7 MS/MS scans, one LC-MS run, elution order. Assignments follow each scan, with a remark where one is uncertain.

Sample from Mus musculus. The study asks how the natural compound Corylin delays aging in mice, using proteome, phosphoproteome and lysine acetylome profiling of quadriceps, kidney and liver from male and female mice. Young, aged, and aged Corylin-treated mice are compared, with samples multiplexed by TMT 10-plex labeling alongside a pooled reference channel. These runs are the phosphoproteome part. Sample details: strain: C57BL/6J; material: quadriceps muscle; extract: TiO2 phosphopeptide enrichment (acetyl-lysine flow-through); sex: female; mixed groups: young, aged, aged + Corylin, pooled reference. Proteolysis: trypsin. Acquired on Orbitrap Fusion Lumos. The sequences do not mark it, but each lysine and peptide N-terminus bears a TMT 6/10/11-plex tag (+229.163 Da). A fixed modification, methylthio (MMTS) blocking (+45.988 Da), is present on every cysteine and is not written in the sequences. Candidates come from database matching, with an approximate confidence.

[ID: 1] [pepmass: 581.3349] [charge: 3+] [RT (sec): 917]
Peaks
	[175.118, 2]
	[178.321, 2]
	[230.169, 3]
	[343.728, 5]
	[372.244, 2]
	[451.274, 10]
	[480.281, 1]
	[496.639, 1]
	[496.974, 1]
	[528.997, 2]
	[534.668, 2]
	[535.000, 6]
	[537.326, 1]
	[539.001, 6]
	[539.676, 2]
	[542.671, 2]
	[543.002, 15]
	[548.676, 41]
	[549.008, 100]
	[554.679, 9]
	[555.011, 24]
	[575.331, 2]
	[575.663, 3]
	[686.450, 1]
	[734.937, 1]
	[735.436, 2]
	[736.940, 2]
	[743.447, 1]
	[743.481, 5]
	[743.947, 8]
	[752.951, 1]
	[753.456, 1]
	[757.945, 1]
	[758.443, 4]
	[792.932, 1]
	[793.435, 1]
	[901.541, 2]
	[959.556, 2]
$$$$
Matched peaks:
- y1 +R, 175.118
- y6, 901.541
- y6^2, 451.274
- b3-H3PO4, 743.481
- b3-H3PO4^2, 372.244
- precursor-H3PO4^3, 548.676
- precursor-H2O^3, 575.331
- precursor-NH3^3, 575.663
- whole tag, 230.169
Interpretation: SKS(+79.97)PSGQKR (75%); or S(+79.97)KSPSGQKR (10%)
Same sequence; the site is what is uncertain.

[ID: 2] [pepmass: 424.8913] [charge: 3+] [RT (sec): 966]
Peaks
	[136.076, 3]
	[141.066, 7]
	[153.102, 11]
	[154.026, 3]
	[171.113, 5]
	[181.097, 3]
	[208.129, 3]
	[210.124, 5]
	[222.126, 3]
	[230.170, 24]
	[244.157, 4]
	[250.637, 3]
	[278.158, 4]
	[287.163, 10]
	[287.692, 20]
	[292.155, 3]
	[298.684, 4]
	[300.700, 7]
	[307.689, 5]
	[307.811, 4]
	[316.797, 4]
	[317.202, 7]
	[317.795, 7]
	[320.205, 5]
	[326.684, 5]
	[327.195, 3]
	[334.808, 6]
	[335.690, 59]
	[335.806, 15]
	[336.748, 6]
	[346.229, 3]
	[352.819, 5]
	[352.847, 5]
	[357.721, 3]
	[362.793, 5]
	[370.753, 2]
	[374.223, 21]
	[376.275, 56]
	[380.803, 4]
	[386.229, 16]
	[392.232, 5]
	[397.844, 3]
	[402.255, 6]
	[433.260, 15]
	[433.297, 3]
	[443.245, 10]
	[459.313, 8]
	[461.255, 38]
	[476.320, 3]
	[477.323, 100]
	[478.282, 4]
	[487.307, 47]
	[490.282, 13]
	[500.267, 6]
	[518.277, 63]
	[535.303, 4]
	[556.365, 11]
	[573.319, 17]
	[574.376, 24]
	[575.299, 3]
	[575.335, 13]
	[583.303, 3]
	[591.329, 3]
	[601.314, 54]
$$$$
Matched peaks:
- y1 +K, 376.275
- y2 +T, 477.323
- y3 +P, 574.376
- y3^2, 287.692
- b1 +S, 317.202
- b2 +G, 374.223
- b3 +S, 461.255
- b4 +G, 518.277
- y2-H2O, 459.313
- y3-H2O, 556.365
- y5-H3PO4^2, 357.721
- b3-H2O, 443.245
- b4-H2O, 500.267
- b5-H3PO4, 601.314
- a2, 346.229
- a3, 433.260
- a4, 490.282
- precursor-H3PO4^3, 392.232
- whole tag, 230.170
Interpretation: SGSGT(+79.97)PTK (99%)
PTMs: phosphorylation on T5
Matched intensity: 58%
Organism: Mus musculus

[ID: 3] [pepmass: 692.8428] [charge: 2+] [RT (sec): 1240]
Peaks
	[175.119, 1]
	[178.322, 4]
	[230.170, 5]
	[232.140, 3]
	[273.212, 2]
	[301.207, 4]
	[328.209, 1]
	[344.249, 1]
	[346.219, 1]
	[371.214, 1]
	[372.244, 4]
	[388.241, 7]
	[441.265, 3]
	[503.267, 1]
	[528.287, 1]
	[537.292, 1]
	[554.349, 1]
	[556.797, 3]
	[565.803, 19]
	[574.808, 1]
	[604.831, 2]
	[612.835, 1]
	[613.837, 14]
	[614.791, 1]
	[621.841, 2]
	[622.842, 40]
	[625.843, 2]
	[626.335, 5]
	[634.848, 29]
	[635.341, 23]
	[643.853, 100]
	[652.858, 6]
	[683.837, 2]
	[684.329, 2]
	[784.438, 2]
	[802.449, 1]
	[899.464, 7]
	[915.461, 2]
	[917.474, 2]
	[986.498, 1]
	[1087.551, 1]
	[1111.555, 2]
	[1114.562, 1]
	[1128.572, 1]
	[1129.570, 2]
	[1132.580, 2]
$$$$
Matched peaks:
- y1 +R, 175.119
- y2 +G, 232.140
- y3 +R, 388.241
- y4 +D, 503.267
- b1 +A, 301.207
- b2 +A, 372.244
- y3-NH3, 371.214
- y8-H3PO4, 915.461
- y9-H3PO4, 986.498
- b3-H3PO4, 441.265
- b4-H3PO4, 554.349
- b6-H3PO4, 784.438
- b7-H3PO4, 899.464
- b8-H3PO4^2, 528.287
- b9-H3PO4^2, 556.797
- a1, 273.212
- a2, 344.249
- precursor-H3PO4^2, 643.853
- precursor-H2O^2, 683.837
- precursor-NH3^2, 684.329
- whole tag, 230.170
Interpretation: AAS(+79.97)LTEDRGR (90%); or AASLT(+79.97)EDRGR (10%)
Same sequence; the site is what is uncertain.
PTMs: phosphorylation on S3
Matched intensity: 48%
Organism: Mus musculus

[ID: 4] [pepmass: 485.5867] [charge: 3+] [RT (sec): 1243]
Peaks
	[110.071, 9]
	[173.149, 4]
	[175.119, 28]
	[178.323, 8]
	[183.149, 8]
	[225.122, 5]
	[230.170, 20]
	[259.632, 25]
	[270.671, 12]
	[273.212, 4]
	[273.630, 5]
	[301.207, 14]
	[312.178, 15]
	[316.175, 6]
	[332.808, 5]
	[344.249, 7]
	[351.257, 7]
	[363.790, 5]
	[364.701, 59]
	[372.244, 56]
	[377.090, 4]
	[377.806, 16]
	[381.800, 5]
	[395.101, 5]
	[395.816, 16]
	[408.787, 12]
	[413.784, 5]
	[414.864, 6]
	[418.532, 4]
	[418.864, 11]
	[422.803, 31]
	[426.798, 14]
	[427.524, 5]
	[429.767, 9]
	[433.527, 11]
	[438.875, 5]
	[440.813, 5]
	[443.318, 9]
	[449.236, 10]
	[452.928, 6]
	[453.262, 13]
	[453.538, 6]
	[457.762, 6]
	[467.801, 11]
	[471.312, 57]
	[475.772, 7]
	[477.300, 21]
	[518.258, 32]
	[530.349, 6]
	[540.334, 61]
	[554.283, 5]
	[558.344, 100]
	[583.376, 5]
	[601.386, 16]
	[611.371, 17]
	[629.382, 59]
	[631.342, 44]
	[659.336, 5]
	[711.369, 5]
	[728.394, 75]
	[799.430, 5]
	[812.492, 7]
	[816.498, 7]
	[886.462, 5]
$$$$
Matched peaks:
- y1 +R, 175.119
- y2 +H, 312.178
- y3 +H, 449.236
- y3^2, 225.122
- b1 +A, 301.207
- b2 +A, 372.244
- b3 +V, 471.312
- b4 +S, 558.344
- b5 +A, 629.382
- y4-H3PO4, 518.258
- y4-H3PO4^2, 259.632
- y5-H3PO4, 631.342
- y5-H3PO4^2, 316.175
- y6-H3PO4, 728.394
- y6-H3PO4^2, 364.701
- y7-H3PO4, 799.430
- y8-H3PO4, 886.462
- b4-H2O, 540.334
- b5-H2O, 611.371
- a1, 273.212
- a2, 344.249
- a3, 443.318
- a4, 530.349
- a5, 601.386
- precursor-H3PO4^3, 452.928
- H immonium, 110.071
- whole tag, 230.170
Interpretation: AAVSAPLS(+79.97)HHR (99%)
PTMs: phosphorylation on S8
Matched intensity: 70%
Organism: Mus musculus

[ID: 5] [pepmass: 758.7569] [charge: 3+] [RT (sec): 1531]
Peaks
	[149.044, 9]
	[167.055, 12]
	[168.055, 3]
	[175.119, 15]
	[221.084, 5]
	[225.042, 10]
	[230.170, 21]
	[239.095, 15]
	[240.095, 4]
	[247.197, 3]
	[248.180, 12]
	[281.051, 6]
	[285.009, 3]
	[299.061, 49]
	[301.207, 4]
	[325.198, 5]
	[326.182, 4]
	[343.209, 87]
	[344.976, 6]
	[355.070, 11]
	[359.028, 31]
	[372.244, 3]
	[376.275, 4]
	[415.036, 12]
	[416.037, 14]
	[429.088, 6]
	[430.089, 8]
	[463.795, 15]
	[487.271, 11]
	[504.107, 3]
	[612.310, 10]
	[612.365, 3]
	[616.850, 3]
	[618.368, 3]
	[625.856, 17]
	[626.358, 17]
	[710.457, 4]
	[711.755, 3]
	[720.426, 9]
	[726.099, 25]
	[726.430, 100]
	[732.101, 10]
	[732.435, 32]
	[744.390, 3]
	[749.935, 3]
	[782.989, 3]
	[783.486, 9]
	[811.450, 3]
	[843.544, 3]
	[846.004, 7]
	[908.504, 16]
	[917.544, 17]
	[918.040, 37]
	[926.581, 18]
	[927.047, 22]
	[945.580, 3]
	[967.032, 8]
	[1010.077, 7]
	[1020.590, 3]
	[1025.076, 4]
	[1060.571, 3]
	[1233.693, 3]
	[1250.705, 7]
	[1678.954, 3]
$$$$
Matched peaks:
- y1 +R, 175.119
- y3 +PA, 343.209
- y6 +PGD, 612.310
- y10, 1250.705
- y10^2, 625.856
- b1 +A, 301.207
- b2 +A, 372.244
- b4 +NK, 843.544
- y3-H2O, 325.198
- y3-NH3, 326.182
- y10-H2O^2, 616.850
- y12-H3PO4^2, 846.004
- b5-H3PO4, 926.581
- b5-H3PO4^2, 463.795
- b9-H3PO4^2, 782.989
- b12-H3PO4^2, 917.544
- precursor-H3PO4^3, 726.099
- internal PKSPGD, 811.450
- whole tag, 230.170
- y10^2 iso1, 626.358
- b12-H3PO4^2 iso1, 918.040
Interpretation: AANKT(+79.97)PPKSPGDPAR (99%)
PTMs: phosphorylation on T5
Matched intensity: 40%
Organism: Mus musculus

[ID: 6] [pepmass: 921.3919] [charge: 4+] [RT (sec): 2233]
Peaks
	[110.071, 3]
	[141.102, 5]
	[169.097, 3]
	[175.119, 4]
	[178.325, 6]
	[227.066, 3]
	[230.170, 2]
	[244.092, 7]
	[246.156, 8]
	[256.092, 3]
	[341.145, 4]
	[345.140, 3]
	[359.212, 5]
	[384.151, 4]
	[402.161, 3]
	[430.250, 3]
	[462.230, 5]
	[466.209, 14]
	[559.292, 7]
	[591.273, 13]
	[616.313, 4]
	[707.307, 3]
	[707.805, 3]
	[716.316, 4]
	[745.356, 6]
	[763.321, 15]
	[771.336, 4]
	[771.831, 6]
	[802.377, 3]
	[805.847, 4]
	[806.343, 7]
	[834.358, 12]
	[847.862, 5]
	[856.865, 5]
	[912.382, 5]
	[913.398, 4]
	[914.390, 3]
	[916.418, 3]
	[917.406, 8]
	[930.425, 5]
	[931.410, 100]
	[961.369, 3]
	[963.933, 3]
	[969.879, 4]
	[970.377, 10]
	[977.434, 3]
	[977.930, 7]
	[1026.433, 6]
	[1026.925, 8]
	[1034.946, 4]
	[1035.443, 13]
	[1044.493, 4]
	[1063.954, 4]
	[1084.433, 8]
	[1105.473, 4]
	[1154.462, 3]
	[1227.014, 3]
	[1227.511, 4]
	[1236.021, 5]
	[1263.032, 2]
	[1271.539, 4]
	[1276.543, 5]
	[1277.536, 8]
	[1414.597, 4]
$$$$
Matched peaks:
- y1 +R, 175.119
- y2 +A, 246.156
- y4 +SE, 462.230
- y5 +E, 591.273
- y7 +GD, 763.321
- y8 +A, 834.358
- y9 +P, 931.410
- y9^2, 466.209
- y10 +I, 1044.493
- b1 +E, 359.212
- b2 +A, 430.250
- b3 +E, 559.292
- b4 +G, 616.313
- b5 +E, 745.356
- b6 +G, 802.377
- b7 +N, 916.418
- b11, 1276.543
- b12^2 +H, 707.307
- b13^2 +Q, 771.336
- b16^2 +S(+79.97)TE, 969.879
- y6-NH3^2, 345.140
- y9-H2O, 913.398
- y9-NH3, 914.390
- b14-H3PO4^2, 805.847
- b16-NH3^2, 961.369
- b17-H3PO4^2, 977.434
- b18-H3PO4^2, 1034.946
- b20-NH3^2, 1154.462
- internal PA-CO, 141.102
- internal PA, 169.097
- internal QD, 244.092
- internal PAGD, 341.145
- internal EGNT, 402.161
- H immonium, 110.071
- whole tag, 230.170
- b12^2 iso1, 707.805
- b13^2 iso1, 771.831
- b14-H3PO4^2 iso1, 806.343
- b17-H3PO4^2 iso1, 977.930
- b11 iso1, 1277.536
Interpretation: EAEGEGNTGSDHQS(+79.97)TELDGTQDAIPAGDESEAR (85%); or EAEGEGNTGSDHQST(+79.97)ELDGTQDAIPAGDESEAR (10%)
Same sequence; the site is what is uncertain.
PTMs: phosphorylation on S14
Matched intensity: 71%
Organism: Mus musculus

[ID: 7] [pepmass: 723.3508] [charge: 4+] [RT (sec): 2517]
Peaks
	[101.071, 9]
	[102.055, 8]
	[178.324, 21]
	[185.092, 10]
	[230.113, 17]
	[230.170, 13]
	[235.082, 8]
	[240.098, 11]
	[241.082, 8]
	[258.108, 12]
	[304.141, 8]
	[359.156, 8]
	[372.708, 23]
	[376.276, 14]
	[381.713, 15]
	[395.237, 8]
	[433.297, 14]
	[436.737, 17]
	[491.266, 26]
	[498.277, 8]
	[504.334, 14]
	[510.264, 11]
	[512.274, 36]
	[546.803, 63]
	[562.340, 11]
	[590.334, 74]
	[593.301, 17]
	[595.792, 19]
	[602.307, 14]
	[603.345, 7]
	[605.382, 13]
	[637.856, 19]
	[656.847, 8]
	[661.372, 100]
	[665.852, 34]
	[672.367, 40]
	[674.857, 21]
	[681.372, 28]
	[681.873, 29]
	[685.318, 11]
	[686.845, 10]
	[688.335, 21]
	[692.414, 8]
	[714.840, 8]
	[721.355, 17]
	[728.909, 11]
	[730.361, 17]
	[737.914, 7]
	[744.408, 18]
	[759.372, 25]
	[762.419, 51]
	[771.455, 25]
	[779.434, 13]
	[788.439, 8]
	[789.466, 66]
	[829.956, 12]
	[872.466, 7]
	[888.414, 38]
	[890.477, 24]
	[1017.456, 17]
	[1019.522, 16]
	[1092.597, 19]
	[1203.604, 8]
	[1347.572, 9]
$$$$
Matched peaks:
- y1 +K, 376.276
- y2 +G, 433.297
- y3 +A, 504.334
- y4 +T, 605.382
- y5 +S, 692.414
- y6 +P, 789.466
- y6^2, 395.237
- y9^2 +PS(+79.97)H, 595.792
- b3 +SSS, 491.266
- b4 +V, 590.334
- b5 +A, 661.372
- b6 +T, 762.419
- b7 +Q, 890.477
- y6-H2O, 771.455
- y8-H3PO4^2, 498.277
- y9-H3PO4, 1092.597
- y9-H3PO4^2, 546.803
- y10-H3PO4^2, 603.345
- y11-H3PO4^2, 686.845
- y12-H3PO4^2, 730.361
- b6-H2O, 744.408
- b7-H2O, 872.466
- b10-NH3, 1203.604
- a4, 562.340
- internal PS, 185.092
- internal TQ, 230.113
- Q immonium, 101.071
- whole tag, 230.170
Interpretation: SSSVATQQTTLSS(+79.97)IPS(+79.97)HPSTAGK (80%); or SSSVATQQTTLS(+79.97)SIPS(+79.97)HPSTAGK (5%)
Same sequence; the site is what is uncertain.